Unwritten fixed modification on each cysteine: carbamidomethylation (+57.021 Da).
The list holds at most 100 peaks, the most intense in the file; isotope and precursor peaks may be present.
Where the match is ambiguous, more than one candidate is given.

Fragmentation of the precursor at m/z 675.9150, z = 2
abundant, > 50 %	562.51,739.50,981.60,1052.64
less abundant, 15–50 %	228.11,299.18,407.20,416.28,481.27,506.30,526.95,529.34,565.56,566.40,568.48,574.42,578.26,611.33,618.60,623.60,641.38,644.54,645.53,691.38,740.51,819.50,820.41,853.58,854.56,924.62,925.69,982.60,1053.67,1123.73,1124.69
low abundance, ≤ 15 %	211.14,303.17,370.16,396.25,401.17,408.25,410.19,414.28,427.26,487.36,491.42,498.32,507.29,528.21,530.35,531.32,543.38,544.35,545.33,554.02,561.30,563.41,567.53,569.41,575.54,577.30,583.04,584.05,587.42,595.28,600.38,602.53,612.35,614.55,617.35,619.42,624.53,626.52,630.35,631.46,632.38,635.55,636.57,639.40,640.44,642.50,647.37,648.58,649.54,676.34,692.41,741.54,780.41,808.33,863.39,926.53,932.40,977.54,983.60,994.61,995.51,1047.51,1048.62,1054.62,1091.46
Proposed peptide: NLAAGANPIILRK (99%)
Chemical formula: C60H107N19O16; Precursor error: +0.8 ppm; Bond coverage: 9 of 12; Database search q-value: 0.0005; Precursor neutral mass: 1349.815 Da; Residues the ladder does not order: N1-L2, P8-I9, R12-K13
Fragment assignments: 211.14 b2-NH3+, 228.11 b2+, 299.18 b3+, 303.17 y2+, 370.16 b4+, 410.19 b5-NH3+, 416.28 y3+, 427.26 b5+, 481.27 b6-NH3+, 491.42 y9++, 498.32 b6+, 526.95 y10++, 529.34 y4+, 530.35 y4+ isotope, 562.51 y11++, 595.28 b7-NH3+, 691.38 b8-H2O+, 692.41 b8-H2O+ isotope, 739.50 y6+, 740.51 y6+ isotope, 853.58 y7+, 854.56 y7+ isotope, 924.62 y8+, 925.69 y8+ isotope, 981.60 y9+, 982.60 y9+ isotope, 1048.62 b11+, 1052.64 y10+, 1053.67 y10+ isotope, 1123.73 y11+, 1124.69 y11+ isotope

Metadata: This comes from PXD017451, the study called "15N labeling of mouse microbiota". Recorded for this sample: organism: Mus musculus gut microbiota; material: stool; treatment: 15N-labelled diet; mixture: labelled sample plus unlabelled day 0 reference. Proteins were subjected to digestion with trypsin. Fragmentation: CID; instrument: LTQ Orbitrap Elite. Expect fragment mass errors of up to 0.5 m/z.